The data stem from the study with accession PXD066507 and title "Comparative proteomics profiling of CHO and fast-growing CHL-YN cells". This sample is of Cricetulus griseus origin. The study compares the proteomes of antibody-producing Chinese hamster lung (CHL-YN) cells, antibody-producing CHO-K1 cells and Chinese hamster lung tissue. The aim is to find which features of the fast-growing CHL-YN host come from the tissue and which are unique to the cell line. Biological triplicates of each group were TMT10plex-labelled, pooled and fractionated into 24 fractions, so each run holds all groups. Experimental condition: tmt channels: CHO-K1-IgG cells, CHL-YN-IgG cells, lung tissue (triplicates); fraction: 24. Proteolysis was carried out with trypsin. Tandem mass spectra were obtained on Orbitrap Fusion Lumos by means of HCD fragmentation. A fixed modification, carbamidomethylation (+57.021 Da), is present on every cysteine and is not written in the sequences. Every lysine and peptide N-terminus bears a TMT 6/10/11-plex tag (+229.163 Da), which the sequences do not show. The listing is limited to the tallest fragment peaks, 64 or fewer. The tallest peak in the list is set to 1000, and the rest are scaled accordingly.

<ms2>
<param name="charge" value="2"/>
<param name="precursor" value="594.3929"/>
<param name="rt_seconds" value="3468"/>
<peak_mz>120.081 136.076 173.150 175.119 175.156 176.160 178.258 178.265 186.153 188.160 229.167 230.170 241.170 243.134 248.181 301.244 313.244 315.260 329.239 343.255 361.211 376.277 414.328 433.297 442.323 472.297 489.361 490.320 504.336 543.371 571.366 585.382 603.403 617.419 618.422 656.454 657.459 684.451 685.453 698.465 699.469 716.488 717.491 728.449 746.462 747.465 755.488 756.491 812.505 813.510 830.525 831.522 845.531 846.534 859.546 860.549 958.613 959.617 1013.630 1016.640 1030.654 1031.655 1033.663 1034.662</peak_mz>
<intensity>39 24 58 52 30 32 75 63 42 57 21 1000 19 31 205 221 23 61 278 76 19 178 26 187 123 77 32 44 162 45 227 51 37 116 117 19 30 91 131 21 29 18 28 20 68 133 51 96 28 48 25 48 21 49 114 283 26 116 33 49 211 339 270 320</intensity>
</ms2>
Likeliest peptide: VLELAGK
Posterior probability: 0.50
Alternatives: VIELAGK [0.50]
The sequence fits with Ile and with Leu.
Annotated peaks (best match):
376.277: y1 +K
433.297: y2 +G
504.336: y3 +A
617.419: y4 +L
746.462: y5 +E
859.546: y6 +L
329.239: b1 +V
442.323: b2 +L
571.366: b3 +E
684.451: b4 +L
755.488: b5 +A
812.505: b6 +G
728.449: y5-18
301.244: a1
414.328: a2
543.371: a3
656.454: a4
585.382: p-18(2+)
230.170: intact tag